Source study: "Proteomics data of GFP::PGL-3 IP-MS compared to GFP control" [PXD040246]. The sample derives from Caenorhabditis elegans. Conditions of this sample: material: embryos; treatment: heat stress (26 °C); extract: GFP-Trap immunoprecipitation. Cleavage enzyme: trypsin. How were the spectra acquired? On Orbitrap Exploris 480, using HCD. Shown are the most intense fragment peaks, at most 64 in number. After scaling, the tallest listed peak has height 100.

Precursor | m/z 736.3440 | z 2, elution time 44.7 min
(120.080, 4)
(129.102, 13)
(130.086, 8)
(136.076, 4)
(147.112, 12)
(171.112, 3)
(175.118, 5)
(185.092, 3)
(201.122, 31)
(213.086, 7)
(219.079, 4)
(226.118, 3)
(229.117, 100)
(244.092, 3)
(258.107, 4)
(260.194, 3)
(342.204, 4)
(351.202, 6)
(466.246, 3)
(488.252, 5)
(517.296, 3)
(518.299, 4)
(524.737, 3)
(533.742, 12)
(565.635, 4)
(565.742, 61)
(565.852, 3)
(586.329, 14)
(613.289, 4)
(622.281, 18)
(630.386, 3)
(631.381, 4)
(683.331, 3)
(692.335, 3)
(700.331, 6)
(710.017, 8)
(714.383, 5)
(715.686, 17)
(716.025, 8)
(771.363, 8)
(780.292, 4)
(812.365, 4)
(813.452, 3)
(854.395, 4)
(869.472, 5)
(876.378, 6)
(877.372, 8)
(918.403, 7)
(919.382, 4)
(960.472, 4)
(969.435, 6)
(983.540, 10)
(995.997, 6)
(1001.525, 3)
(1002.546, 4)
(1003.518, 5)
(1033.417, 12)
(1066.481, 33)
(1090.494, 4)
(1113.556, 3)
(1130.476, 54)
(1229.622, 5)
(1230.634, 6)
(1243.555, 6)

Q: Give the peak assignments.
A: imm F at 120.080, y1-18 at 129.102, y1-17 at 130.086, y1 at 147.112, int(PD-28) at 185.092, a2 at 201.122, int(PD) at 213.086, int(M[+15.9949]A) at 219.079, b2 at 229.117, b3 at 342.204, y3 at 351.202, y10-64(2+) at 533.742, y10(2+) at 565.742, y5 at 613.289, y11(2+) at 622.281, y6 at 700.331, y7 at 771.363, y8-64 at 854.395, y8 at 918.403, y9 at 1033.417, y10-64 at 1066.481, y10 at 1130.476, y11 at 1243.555

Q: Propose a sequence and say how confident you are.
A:
- VEIPDM[+15.9949]ASFDGFK (firm, 99%)